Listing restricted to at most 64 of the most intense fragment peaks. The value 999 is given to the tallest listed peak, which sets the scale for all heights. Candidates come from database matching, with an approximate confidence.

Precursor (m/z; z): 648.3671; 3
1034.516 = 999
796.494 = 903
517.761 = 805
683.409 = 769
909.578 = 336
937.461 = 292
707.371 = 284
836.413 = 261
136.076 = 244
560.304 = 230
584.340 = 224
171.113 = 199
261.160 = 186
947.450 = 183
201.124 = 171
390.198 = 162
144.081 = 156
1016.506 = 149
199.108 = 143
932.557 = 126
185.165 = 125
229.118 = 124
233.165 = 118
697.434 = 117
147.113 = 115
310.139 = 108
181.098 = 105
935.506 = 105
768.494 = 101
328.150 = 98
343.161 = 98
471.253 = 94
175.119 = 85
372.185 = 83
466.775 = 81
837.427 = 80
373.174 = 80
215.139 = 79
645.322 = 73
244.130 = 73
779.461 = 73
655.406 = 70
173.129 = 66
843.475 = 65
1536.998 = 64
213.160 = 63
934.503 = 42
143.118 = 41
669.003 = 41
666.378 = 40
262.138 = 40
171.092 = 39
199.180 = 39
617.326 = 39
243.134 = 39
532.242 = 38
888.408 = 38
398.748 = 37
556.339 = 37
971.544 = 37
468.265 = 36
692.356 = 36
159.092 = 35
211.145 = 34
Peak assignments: 1034.516 = y9+; 796.494 = b7+; 517.761 = y9++; 683.409 = b6+; 909.578 = b8+; 937.461 = y8+; 707.371 = y6+; 836.413 = y7+; 560.304 = y5+; 584.340 = b5+; 171.113 = internal-GI; 390.198 = y3+; 1016.506 = y9-H2O+; 199.108 = internal-PT; 185.165 = internal-LV-CO; 147.113 = y1+; 310.139 = internal-PTE-H2O; 181.098 = internal-PT-H2O; 768.494 = a7+; 328.150 = internal-PTE; 343.161 = internal-DNL; 471.253 = b4+; 372.185 = y3-H2O+; 373.174 = y3-NH3+; 645.322 = internal-PTEFGI; 244.130 = b2+; 779.461 = b7-NH3+; 213.160 = internal-LV; 143.118 = internal-GI-CO; 666.378 = b6-NH3+; 262.138 = y2+; 532.242 = internal-PTEFG; 398.748 = b7++; 211.145 = internal-IP
Top hit: KDNLLVLIPTEFGIQDK
Match confidence: 0.99
Modified residues: none | Theoretical neutral mass: 1942.0775 Da | Mass error: +1.0 ppm | Intensity explained: 74% | Bond coverage: 13 of 16 | Protein: DUF8206 domain-containing protein (PSYICH_LOCUS11019, A0A9P0CYN2) | Species: Psylliodes chrysocephalus | Measured neutral mass: 1942.079 Da | Order not shown by the fragments: K1-D2, N3-L4, G13-I14

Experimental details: The biological source of the sample is Psylliodes chrysocephalus. Sample conditions: material: whole body, adult females (pool of 4). The peptides result from digestion with trypsin. The instrument was Q Exactive, and the fragmentation method was HCD.